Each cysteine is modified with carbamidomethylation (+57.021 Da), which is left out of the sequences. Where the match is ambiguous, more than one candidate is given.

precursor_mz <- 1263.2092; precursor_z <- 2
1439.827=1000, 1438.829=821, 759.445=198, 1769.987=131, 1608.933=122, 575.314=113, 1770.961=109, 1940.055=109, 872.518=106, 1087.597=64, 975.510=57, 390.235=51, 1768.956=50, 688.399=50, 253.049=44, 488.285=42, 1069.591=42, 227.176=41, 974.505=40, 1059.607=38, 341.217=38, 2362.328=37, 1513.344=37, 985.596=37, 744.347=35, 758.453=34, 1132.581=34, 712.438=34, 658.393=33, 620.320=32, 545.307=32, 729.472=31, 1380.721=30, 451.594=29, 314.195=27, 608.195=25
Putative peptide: LLVGGFGLCGIPENLIIALNASGVK
Confidence in the match: fairly high
Molecular formula: C115H193N29O32S
Theoretical neutral mass: 2524.4087 Da
Precursor mass error: -1.9 ppm
Intensity explained: 70%
Taxon: Nematostella vectensis
Measured neutral mass: 2524.404 Da
Order not shown by the fragments: V3-L8, P12-L15, I17-A18, N20-A21, S22-K25
Fragment matches: 227.176 (b2+) | 341.217 (internal NLI) | 390.235 (y4+) | 575.314 (y6+) | 688.399 (y7+) | 872.518 (y9+) | 974.505 (b10+) | 985.596 (y10+) | 1059.607 (a11+) | 1069.591 (b11-H2O+) | 1087.597 (b11+) | 1438.829 (y14+) | 1439.827 (y14+ M+1) | 1608.933 (y16+) | 1768.956 (y17+)

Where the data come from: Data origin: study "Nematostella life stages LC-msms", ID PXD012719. Sampled organism(s): Nematostella vectensis. Protein digestion was performed with trypsin. The measurements used Q Exactive as the mass spectrometer and HCD for fragmentation.